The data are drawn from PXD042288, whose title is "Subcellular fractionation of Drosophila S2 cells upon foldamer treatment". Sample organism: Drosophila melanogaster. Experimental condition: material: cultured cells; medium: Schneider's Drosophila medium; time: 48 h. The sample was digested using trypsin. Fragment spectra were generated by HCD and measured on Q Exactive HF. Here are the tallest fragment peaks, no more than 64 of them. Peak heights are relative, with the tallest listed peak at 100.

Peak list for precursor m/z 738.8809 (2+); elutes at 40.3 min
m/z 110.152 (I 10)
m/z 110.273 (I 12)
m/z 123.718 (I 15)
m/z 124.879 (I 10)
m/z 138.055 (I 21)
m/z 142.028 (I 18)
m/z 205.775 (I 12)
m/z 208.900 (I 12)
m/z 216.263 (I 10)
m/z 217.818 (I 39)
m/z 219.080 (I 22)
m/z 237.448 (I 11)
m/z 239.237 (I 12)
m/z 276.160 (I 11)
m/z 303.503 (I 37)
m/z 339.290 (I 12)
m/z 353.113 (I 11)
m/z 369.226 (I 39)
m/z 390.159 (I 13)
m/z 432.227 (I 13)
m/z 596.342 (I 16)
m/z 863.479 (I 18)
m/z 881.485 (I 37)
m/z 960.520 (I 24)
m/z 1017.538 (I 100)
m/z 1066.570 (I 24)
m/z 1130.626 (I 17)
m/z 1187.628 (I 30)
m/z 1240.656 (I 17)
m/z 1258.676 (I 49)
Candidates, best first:
1. AM[Oxidation]AGIGTNDTQLIR	0.90
Calculated mass: 1475.7402 Da
Mass error: +4.8 ppm
Intensity explained: 39%
Taxon: Drosophila melanogaster
Residues the ladder does not order: A1-M2, T7-R14
Peak annotations:
- 960.52: y8
- 1017.54: y9
- 1130.63: y10
- 1187.63: y11
- 1258.68: y12
- 219.08: b2
- 1240.66: y12-H2O